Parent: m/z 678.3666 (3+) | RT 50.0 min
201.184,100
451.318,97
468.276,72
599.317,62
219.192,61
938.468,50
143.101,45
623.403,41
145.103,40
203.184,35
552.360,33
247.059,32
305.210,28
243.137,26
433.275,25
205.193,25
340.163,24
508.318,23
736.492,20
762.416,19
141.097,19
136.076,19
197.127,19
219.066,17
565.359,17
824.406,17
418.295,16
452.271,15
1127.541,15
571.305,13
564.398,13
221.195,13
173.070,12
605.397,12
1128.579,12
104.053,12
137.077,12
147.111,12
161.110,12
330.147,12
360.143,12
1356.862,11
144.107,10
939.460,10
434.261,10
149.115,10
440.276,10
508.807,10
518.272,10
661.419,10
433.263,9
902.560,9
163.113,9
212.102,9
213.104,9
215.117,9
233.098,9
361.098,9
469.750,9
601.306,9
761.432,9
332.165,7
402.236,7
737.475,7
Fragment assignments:
104.053 Imm-M
136.076 Imm-Y
305.210 tag ion
340.163 int(PQN)
360.143 int(PC(mmts)I)
361.098 int(NPC(mmts))
451.318 y1
468.276 b1
599.317 b2
605.397 y3-H2O
623.403 y3
736.492 y4
938.468 b5
Best hit: (itraq8)-YMPQNPC(mmts)IIATK(itraq8)
Assignment confidence: near certain, 99%
Modifications: an iTRAQ 8-plex tag on the N-terminus, methylthio (MMTS) blocking on C7 and an iTRAQ 8-plex tag on K12
Precursor mass error: +0.5 ppm
Share of listed intensity explained: 33%
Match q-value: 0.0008
Precursor neutral mass: 2032.078 Da

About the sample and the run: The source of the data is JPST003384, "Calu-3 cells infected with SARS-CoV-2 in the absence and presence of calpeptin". Sample from Homo sapiens. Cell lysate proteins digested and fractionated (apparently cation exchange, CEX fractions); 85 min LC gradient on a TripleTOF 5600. Experimental condition: strain: Calu-3; material: cells. Cleavage enzyme: trypsin. These spectra were measured on TripleTOF 5600.